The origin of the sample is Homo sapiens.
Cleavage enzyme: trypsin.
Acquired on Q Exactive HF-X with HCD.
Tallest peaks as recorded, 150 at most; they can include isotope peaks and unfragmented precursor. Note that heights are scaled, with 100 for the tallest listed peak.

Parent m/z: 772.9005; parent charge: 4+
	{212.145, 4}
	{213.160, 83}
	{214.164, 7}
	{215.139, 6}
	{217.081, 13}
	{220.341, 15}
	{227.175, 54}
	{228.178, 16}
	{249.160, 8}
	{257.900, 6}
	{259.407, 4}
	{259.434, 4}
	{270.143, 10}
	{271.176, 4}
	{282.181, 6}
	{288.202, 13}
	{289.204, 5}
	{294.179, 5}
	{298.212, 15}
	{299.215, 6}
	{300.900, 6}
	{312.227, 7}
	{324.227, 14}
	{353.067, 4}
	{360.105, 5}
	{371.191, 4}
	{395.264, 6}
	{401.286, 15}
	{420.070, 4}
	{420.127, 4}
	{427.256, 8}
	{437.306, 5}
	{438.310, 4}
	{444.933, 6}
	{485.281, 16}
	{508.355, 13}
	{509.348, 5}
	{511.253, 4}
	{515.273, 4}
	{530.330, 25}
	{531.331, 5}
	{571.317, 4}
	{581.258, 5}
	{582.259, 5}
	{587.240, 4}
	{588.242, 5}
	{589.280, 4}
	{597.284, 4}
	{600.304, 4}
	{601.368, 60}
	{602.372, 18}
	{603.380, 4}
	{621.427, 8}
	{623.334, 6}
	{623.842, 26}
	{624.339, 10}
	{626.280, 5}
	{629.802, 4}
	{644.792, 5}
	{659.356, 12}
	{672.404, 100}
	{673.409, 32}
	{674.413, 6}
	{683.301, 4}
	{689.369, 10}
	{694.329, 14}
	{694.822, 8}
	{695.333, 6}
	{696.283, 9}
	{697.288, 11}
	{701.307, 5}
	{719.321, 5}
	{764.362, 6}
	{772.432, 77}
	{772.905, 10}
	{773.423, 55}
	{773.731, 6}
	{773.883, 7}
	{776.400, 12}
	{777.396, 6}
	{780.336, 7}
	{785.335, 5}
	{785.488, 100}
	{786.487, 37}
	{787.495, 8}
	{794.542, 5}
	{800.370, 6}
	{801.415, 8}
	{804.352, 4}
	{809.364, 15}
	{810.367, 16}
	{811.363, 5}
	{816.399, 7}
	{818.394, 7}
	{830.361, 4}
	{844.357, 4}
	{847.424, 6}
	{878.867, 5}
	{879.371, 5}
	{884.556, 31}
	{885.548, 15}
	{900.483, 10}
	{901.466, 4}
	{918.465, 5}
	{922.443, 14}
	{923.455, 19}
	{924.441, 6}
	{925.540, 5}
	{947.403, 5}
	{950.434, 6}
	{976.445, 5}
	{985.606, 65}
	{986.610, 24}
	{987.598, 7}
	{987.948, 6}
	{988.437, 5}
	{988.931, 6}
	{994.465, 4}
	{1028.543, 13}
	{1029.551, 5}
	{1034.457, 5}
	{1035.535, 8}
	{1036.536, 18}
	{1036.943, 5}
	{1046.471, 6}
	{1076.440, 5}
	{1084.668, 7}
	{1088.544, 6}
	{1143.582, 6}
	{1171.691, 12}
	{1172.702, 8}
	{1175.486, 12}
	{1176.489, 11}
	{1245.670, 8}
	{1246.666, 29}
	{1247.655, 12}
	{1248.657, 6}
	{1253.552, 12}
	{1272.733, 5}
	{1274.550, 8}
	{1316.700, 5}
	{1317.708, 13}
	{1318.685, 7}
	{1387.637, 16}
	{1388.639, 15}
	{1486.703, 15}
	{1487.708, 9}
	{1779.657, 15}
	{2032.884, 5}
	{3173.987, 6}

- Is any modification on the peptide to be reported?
  No.

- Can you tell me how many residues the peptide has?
  29 residues.

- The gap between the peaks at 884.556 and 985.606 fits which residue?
  Here the gap is 101.050, a match for threonine (T) with its residue mass of 101.048.

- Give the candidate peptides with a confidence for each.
    VLVDMSRVQDDEVGDGTTSVTVLAAELLR, probability 99%

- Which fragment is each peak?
    288.202 y2
  401.286 y3
  530.330 y4
  601.368 y5
  672.404 y6
  785.488 y7
  884.556 y8
  985.606 y9
  1084.668 y10
  1171.691 y11
  1272.733 y12
  213.160 b2
  312.227 b3
  427.256 b4
  801.415 b7
  900.483 b8
  1028.543 b9
  1143.582 b10
  629.802 b11^2
  1387.637 b12
  694.329 b12^2
  1486.703 b13
  271.176 y2-17
  950.434 b18-18^2
  994.465 b19-17^2
  227.175 internal LL
  360.105 internal DDE
  214.164 b2 13C
  228.178 internal LL 13C
  289.204 y2 13C
  531.331 y4 13C
  602.372 y5 13C
  603.380 y5 13C2
  673.409 y6 13C
  674.413 y6 13C2
  786.487 y7 13C
  787.495 y7 13C2
  986.610 y9 13C
  1029.551 b9 13C
  1172.702 y11 13C
  1388.639 b12 13C
  1487.708 b13 13C

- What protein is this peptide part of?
  T-complex protein 1 subunit beta (CCT2, P78371), residues 83 to 111.

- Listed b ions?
  b2, b3, b4, b7, b8, b9, b10, b11, b12 and b13.

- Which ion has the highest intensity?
  m/z 672.404: y6, the last 6 residues (AAELLR), charge 1+.

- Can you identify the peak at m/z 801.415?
  The peak at m/z 801.415 is assigned to b7, which represents the first 7 residues (VLVDMSR), charge 1+.